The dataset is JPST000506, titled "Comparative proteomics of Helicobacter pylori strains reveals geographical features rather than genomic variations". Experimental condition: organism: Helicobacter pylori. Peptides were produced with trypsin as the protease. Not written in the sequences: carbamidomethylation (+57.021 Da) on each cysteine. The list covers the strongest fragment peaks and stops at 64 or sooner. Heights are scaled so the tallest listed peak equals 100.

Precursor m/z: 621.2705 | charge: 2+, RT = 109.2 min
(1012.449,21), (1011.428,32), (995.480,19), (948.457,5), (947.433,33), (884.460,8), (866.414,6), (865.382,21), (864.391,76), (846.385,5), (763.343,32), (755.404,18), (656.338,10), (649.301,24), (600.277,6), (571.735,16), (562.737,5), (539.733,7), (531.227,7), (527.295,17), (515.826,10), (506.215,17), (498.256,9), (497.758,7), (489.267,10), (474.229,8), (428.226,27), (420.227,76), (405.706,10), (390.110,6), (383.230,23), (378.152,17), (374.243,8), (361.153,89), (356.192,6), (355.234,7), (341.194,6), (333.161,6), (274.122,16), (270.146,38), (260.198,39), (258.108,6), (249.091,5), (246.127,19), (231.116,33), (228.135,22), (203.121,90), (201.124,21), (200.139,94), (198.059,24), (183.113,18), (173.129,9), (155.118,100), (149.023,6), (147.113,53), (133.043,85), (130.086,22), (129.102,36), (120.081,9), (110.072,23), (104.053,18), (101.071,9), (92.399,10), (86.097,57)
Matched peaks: 147.113 [y1 +K]; 260.198 [y2 +L]; 374.243 [y3 +N]; 489.267 [y4 +D]; 649.301 [y5 +C]; 763.343 [y6 +N]; 864.391 [y7 +T]; 1011.428 [y8 +M(ox)]; 506.215 [y8^2+]; 571.735 [y9^2+ +M]; 231.116 [b2 +VM]; 378.152 [b3 +M(ox)]; 129.102 [y1-H2O]; 130.086 [y1-NH3]; 846.385 [y7-H2O]; 947.433 [y8-CH4SO]; 562.737 [y9-H2O^2+]; 203.121 [a2]; 390.110 [NCD internal]; 86.097 [imm L/I]; 104.053 [imm M]; 133.043 [imm C(cam)]
First choice: VMM(ox)TNCDNLK - 0.50; alternatively VMM(ox)TNCDNIK - 0.50
The sequence fits with Ile and with Leu.